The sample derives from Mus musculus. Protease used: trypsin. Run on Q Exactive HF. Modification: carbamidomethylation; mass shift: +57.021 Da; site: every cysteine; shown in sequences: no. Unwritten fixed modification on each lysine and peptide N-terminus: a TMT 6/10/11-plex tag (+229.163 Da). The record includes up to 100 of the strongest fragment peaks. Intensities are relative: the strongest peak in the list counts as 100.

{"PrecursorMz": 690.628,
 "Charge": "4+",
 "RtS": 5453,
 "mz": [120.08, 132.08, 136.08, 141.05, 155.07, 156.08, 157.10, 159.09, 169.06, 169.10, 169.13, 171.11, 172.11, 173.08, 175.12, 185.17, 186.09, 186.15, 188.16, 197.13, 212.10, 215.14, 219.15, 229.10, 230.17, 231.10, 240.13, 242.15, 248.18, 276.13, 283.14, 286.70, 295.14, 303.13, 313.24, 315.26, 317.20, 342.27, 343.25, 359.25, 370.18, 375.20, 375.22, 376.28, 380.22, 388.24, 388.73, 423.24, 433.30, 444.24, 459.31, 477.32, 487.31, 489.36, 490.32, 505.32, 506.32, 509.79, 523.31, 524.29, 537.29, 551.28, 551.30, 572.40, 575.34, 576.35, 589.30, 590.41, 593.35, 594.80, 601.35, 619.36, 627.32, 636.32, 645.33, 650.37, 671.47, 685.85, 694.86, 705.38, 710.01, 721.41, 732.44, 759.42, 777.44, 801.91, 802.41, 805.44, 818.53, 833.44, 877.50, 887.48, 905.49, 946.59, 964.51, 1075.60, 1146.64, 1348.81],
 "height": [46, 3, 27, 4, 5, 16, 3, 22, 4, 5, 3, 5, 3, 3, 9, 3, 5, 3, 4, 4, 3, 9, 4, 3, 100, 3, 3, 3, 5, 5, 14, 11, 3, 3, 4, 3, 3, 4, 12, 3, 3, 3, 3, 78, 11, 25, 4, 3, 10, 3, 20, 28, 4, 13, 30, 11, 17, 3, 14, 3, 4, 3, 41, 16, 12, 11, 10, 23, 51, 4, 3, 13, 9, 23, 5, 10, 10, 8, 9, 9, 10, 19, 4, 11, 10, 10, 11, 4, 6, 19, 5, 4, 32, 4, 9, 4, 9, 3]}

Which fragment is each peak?
376.28 → y1+
477.32 → y2+
590.41 → y3+
388.24 → b2+
551.30 → b3+
650.37 → b4+
721.41 → b5+
964.51 → b7+
551.28 → b8++
594.80 → b9++
645.33 → b10++
694.86 → b11++
801.91 → b13++
359.25 → y1-NH3+
459.31 → y2-H2O+
572.40 → y3-H2O+
286.70 → y3-H2O++
671.47 → y4-H2O+
636.32 → b10-H2O++
685.85 → b11-H2O++
523.31 → a3+
136.08 → immonium Y
159.09 → immonium W
230.17 → tag ion
802.41 → b13++ 13C

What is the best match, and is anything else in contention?
ASYVAWGHSTVVDPWGQVLTK (firm, 99%)

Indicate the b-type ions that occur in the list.
b2, b3, b4, b5, b7, b8, b9, b10, b11 and b13.